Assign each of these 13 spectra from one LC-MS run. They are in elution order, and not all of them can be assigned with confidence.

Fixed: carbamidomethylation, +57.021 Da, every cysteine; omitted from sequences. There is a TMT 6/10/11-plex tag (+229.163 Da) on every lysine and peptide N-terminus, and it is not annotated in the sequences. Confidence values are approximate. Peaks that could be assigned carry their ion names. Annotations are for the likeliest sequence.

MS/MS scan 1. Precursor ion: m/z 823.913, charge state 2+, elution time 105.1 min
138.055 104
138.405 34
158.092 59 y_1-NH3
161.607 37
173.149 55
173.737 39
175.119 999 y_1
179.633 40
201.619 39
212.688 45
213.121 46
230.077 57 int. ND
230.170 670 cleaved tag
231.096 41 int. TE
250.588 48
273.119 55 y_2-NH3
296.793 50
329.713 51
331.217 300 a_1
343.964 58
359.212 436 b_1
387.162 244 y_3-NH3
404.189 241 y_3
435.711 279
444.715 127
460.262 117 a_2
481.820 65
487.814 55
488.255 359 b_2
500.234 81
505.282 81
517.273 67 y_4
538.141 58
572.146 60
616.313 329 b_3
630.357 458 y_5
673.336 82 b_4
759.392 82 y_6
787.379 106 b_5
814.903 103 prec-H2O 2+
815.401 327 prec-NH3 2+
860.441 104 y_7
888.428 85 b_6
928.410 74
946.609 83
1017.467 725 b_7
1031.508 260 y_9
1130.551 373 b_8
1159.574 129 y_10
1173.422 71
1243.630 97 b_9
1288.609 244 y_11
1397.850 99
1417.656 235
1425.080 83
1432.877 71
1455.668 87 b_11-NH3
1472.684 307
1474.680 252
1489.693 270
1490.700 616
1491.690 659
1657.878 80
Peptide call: EEQGNTELINDR
Conf.: 99%
Mods: only the fixed ones
From protein: Myosin-9 (MYH9, P35579)
Organism: Homo sapiens
Neutral mass: 1645.811 Da

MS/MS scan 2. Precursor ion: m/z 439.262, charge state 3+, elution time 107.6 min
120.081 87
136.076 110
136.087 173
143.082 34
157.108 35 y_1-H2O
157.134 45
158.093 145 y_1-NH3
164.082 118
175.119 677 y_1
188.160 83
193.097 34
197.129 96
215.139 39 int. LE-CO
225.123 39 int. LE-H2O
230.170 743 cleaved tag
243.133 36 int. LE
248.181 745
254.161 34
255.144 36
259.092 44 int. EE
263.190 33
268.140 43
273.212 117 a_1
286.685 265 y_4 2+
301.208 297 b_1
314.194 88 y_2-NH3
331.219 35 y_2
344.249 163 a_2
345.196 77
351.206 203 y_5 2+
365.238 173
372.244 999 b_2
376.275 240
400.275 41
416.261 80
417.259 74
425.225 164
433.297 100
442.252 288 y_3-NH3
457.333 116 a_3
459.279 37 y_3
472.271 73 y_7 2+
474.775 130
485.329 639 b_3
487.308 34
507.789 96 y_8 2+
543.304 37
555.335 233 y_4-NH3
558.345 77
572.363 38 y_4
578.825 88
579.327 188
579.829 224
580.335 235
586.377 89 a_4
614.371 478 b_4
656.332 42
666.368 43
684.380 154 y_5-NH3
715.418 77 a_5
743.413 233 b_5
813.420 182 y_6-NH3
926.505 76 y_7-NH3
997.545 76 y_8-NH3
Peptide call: AALEELQRR isolated at M+1
Conf.: 99%
Mods: only the fixed ones
From protein: Gamma-tubulin complex component 3 (TUBGCP3, Q96CW5)
Organism: Homo sapiens
Neutral mass: 1314.764 Da (M+1 peak)

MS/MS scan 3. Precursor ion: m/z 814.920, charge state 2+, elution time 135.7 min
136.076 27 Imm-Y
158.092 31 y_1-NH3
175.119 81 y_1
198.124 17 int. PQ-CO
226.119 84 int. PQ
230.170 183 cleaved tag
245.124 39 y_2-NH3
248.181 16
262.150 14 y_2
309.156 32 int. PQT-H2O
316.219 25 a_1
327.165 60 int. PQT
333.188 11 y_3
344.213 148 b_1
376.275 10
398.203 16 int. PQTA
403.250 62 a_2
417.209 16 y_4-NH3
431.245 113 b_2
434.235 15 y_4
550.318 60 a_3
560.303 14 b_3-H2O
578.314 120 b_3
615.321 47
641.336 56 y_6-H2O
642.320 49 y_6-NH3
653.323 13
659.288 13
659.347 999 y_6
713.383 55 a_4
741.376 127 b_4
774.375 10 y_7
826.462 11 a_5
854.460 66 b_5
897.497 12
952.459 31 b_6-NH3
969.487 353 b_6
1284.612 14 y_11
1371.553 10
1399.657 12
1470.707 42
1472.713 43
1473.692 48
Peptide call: NSFYLDPQTASR isolated at M+1
Conf.: 99%
Mods: only the fixed ones
From protein: Laminin subunit alpha-3 (LAMA3, Q16787)
Organism: Homo sapiens
Neutral mass: 1627.825 Da (M+1 peak)

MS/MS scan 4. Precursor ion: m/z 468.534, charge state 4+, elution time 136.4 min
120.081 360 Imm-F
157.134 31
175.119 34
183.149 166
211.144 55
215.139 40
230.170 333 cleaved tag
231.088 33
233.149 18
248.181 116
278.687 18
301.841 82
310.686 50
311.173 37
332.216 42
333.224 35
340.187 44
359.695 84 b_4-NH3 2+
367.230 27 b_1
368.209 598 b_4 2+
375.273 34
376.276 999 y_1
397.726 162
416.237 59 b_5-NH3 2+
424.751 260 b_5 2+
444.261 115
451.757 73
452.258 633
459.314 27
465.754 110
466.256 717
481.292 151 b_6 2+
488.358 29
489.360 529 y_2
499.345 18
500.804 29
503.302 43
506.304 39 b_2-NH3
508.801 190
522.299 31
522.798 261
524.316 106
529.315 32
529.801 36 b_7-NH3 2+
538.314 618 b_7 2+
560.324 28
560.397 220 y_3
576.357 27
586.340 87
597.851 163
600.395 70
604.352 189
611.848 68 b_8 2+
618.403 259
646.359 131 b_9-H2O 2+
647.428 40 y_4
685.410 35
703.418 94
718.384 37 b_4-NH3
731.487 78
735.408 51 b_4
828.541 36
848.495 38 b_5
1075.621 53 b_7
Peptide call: HRPDLINFSALK isolated at M+2
Conf.: 99%
Mods: only the fixed ones
From protein: MICAL-like protein 2 (MICALL2, Q8IY33)
Organism: Homo sapiens
Neutral mass: 1870.107 Da (M+2 peak)

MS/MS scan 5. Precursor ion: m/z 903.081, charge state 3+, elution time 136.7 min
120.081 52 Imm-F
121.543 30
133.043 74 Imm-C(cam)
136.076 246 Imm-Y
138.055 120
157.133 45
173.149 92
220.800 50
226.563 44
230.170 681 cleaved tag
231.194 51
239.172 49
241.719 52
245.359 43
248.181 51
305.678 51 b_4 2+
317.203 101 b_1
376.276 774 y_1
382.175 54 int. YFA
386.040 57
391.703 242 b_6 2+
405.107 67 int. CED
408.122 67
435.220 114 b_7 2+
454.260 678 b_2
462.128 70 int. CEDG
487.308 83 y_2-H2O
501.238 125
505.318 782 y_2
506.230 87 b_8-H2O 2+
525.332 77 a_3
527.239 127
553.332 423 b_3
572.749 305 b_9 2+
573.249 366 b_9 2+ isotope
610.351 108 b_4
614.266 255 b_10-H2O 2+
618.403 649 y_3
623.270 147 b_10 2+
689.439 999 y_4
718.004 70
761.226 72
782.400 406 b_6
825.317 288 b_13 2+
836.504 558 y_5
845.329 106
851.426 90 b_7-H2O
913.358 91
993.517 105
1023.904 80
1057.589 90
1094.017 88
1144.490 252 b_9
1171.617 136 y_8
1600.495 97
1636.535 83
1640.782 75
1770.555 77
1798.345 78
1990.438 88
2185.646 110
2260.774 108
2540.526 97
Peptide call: SHVGGDSCDTCEDGYFALEK isolated at M+2
Conf.: 99%
Mods: only the fixed ones
From protein: Laminin subunit alpha-3 (LAMA3, Q16787)
Organism: Homo sapiens
Neutral mass: 2706.221 Da (M+2 peak)

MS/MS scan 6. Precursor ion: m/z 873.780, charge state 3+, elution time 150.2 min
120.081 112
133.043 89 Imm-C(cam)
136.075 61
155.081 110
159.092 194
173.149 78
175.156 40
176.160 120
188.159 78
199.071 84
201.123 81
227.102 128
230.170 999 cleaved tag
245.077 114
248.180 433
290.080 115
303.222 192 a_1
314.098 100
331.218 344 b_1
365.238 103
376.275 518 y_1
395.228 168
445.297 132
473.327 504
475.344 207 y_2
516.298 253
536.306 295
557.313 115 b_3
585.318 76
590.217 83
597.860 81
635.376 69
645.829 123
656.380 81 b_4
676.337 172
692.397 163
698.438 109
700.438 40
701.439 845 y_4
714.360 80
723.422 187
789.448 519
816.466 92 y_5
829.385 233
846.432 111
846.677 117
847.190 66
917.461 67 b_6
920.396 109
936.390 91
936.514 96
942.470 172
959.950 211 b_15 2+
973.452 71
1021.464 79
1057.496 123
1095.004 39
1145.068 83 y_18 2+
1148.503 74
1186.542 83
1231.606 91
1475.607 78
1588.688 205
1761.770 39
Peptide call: TPEVTCVVVDVSHEDPEVK with a sodium ion in place of a proton (+21.982 Da); the site is not settled
Conf.: 40%
Could also be: other - 60%
Neutral mass: 2618.318 Da

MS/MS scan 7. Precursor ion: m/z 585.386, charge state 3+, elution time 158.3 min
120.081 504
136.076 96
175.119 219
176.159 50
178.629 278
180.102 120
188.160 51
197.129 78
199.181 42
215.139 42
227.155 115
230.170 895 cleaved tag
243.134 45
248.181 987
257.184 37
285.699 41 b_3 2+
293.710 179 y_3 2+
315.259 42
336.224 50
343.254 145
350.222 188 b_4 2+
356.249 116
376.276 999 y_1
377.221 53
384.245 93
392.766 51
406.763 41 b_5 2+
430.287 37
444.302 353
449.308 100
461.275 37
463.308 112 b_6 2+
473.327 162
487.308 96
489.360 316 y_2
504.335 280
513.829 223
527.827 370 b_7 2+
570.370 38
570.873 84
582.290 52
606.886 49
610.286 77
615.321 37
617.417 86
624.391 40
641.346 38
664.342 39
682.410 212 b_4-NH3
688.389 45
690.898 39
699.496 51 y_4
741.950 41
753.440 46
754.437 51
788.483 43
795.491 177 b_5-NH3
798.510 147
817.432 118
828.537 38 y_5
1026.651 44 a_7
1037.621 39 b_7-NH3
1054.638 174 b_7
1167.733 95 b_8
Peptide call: AIREIIELPLK isolated at M+1
Conf.: 98%
Mods: only the fixed ones
From protein: ATPase family gene 2 protein homolog A (AFG2A, Q8NB90)
Organism: Homo sapiens
Neutral mass: 1753.136 Da (M+1 peak)

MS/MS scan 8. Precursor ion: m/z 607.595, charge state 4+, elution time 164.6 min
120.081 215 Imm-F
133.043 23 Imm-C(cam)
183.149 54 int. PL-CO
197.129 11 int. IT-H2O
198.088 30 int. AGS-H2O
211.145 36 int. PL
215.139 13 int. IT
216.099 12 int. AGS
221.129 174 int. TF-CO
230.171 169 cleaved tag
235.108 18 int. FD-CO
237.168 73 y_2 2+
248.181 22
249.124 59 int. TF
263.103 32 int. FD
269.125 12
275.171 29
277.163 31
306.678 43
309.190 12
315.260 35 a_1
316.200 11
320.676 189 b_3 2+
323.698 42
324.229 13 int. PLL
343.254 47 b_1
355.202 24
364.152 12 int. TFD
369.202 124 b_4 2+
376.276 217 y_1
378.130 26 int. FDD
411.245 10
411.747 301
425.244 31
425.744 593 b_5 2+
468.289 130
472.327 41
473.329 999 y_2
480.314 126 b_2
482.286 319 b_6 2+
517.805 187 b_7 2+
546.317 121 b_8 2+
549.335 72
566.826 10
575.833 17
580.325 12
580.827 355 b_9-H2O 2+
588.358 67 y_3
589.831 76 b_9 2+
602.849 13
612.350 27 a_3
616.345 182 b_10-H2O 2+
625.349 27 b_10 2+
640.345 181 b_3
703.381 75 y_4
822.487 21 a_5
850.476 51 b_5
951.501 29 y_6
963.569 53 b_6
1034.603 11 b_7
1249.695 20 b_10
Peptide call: IHCPLLAGSALITFDDPK isolated at M+1
Conf.: 99%
Mods: only the fixed ones
From protein: Interferon-induced 35 kDa protein (IFI35, P80217)
Organism: Homo sapiens
Neutral mass: 2426.351 Da (M+1 peak)

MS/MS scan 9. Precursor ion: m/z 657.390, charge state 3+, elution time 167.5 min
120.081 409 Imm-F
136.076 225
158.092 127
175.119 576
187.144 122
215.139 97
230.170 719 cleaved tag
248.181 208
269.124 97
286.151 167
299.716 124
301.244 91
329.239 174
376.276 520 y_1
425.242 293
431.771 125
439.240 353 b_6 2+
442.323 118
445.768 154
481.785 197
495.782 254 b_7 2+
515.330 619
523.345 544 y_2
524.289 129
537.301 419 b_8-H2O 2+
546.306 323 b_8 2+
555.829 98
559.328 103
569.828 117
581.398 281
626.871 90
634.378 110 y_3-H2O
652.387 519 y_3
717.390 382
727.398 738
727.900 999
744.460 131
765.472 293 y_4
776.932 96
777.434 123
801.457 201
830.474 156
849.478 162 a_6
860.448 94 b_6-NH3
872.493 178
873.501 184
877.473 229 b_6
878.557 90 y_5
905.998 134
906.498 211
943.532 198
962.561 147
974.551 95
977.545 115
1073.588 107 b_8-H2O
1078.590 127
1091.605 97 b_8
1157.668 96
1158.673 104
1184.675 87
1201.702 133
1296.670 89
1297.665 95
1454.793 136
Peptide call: RDFTGAITLLEFK isolated at M+1
Conf.: 90%
Mods: only the fixed ones
Neutral mass: 1969.148 Da (M+1 peak)

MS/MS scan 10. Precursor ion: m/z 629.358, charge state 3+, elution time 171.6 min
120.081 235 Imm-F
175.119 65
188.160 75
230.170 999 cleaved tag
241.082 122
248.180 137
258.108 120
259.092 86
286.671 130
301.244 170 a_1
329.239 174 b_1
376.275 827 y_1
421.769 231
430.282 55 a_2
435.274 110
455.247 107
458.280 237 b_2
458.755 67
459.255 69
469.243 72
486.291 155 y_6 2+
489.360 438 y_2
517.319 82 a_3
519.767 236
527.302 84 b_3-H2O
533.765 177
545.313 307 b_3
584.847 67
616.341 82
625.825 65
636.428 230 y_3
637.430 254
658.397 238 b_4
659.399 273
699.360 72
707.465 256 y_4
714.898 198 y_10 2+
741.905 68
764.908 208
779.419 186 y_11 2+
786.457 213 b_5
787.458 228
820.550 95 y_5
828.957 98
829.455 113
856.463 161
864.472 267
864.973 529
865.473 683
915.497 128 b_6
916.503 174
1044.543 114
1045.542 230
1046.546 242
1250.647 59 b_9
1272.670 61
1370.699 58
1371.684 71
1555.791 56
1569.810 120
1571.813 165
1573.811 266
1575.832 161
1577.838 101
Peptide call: VESLQEEIAFLK, carrying a sodium ion in place of a proton (+21.982 Da) at an undetermined site
Conf.: 90%
From protein: Vimentin (VIM, P08670)
Organism: Homo sapiens
Neutral mass: 1885.052 Da

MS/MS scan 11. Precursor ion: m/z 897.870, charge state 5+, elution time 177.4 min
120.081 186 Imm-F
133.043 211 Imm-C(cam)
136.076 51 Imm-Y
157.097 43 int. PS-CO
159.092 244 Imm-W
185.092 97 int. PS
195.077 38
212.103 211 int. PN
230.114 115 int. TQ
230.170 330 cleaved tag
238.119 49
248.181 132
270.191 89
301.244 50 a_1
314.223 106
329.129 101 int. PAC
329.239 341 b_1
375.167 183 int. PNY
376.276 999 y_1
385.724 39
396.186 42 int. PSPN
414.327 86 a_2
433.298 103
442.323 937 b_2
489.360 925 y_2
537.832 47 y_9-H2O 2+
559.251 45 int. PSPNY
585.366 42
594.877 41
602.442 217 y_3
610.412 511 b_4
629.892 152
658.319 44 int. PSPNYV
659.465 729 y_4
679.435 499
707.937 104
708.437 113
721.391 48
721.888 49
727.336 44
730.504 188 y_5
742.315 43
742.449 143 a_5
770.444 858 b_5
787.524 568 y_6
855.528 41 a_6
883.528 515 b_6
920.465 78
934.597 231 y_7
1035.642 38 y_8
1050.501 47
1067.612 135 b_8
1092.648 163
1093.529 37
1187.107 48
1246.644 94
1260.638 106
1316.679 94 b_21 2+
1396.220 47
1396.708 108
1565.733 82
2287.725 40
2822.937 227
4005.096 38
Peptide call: VIPACLPSPNYVVADRTECFITGWGETQGTFGAGLLK isolated at M+2
Conf.: 85%
Could also be: other - 15%
Mods: only the fixed ones
From protein: Plasminogen (PLG, P00747)
Organism: Homo sapiens
Neutral mass: 4484.314 Da (M+2 peak)

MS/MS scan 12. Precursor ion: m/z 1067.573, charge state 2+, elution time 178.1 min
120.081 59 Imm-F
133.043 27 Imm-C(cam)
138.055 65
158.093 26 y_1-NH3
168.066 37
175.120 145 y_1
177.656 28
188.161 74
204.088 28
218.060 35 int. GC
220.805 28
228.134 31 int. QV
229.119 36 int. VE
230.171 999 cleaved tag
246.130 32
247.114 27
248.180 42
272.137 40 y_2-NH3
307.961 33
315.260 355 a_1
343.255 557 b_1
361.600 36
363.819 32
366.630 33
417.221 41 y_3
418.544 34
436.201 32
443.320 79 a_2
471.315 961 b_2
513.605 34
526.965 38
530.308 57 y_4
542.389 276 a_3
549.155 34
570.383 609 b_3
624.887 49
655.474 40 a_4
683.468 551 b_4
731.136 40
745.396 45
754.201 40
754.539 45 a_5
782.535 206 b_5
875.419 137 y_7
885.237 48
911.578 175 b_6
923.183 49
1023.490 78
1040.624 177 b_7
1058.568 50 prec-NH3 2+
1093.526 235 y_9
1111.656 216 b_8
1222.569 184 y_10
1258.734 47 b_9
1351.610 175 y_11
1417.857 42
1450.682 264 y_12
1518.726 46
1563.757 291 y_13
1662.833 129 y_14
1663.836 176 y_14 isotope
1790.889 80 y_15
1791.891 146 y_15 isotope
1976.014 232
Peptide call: LQVLVEEAFGCQLQNR isolated at M+1
Conf.: 99%
Mods: only the fixed ones
From protein: Nondiscriminating glutamyl-tRNA synthetase EARS2, mitochondrial (EARS2, Q5JPH6)
Organism: Homo sapiens
Neutral mass: 2133.131 Da (M+1 peak)

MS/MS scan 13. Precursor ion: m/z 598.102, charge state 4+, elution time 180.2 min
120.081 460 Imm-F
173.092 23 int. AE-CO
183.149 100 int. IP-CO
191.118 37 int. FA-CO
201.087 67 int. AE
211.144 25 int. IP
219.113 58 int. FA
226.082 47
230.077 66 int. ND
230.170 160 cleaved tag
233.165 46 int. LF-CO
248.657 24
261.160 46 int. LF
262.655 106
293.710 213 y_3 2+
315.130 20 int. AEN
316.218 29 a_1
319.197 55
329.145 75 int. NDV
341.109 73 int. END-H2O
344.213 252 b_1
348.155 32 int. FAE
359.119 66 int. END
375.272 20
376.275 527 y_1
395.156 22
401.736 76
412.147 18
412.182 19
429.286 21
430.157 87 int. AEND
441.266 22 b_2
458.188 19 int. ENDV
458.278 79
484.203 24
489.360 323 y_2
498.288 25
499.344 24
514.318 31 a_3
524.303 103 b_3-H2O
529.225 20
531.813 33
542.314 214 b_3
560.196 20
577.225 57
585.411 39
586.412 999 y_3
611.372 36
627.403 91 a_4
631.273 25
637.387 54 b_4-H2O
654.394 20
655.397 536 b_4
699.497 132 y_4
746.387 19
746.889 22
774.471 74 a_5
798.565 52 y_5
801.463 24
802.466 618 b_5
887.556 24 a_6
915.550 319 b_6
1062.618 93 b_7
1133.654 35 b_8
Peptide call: NPTLFIFAENDVVIPLK isolated at M+1
Conf.: 85%
Could also be: NPTLFIFAEN(+0.98)DVVIPLK - 10%
The 1 Da shift has two readings: isotope or deamidation.
Mods: only the fixed ones
From protein: Carboxymethylenebutenolidase homolog (CMBL, Q96DG6)
Organism: Homo sapiens
Neutral mass: 2388.379 Da (M+1 peak)

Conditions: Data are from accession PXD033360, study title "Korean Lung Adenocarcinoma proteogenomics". The sample was obtained from Homo sapiens. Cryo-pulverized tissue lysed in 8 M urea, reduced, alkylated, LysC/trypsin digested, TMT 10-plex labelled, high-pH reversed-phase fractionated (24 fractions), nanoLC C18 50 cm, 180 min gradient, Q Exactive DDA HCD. Conditions of this sample: material: lung tissue; clinical group: never-smoker lung adenocarcinoma without EGFR or ALK alteration; extract: tryptic peptides, high-pH reversed-phase fraction, global proteome; fraction: 18. Enzymatic digestion was performed using trypsin. Spectra were acquired by HCD fragmentation; the instrument was Q Exactive.